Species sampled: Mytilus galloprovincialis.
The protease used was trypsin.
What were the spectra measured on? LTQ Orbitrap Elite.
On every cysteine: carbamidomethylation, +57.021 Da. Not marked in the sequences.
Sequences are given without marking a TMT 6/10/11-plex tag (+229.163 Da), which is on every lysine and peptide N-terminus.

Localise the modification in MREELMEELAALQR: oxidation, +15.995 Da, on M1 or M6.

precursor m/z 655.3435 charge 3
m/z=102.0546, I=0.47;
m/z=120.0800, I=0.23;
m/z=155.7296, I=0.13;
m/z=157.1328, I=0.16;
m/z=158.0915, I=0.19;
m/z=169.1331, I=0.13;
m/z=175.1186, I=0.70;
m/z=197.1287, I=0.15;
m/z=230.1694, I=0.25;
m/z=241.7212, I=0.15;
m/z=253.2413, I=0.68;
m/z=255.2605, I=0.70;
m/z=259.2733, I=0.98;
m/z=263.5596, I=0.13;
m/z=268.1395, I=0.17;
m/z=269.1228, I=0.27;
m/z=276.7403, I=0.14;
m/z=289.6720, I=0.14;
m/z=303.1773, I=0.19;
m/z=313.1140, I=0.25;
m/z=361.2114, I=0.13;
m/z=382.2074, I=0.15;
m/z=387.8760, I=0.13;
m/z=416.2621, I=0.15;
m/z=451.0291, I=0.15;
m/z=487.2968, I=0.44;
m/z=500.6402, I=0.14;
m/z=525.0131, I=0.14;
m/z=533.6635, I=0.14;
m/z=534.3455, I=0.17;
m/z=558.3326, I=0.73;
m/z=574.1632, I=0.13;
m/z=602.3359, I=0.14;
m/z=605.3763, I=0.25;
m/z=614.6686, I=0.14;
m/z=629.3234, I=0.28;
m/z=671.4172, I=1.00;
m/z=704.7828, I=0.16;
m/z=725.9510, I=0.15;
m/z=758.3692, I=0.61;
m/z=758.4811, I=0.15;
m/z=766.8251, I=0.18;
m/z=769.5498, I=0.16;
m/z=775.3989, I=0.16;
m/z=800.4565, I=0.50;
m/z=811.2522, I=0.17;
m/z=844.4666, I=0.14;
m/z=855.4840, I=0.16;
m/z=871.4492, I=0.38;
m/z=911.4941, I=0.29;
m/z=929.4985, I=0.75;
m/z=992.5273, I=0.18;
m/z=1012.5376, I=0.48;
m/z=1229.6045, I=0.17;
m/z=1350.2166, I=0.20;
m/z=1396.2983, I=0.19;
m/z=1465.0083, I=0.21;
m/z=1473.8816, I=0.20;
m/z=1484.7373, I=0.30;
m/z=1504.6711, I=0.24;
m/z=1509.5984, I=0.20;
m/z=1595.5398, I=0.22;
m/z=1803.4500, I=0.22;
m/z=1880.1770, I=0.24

With the modification on M6 there is a fit to b1 at 361.2114 and b4 at 775.3989; with it on M1 there is not. The modification is located at M6, i.e. MREELM(ox)EELAALQR.

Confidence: 0.99
Labelled peaks:
mz,ion
102.0546,E immonium
158.0915,y1-NH3
175.1186,y1
230.1694,cleaved tag
303.1773,y2
361.2114,b1
416.2621,y3
487.2968,y4
558.3326,y5
629.3234,b3-NH3
671.4172,y6
758.3692,b4-NH3
775.3989,b4
800.4565,y7
871.4492,b5-NH3
911.4941,y8-H2O
929.4985,y8
1012.5376,y9-CH4SO
1229.6045,b8-CH4SO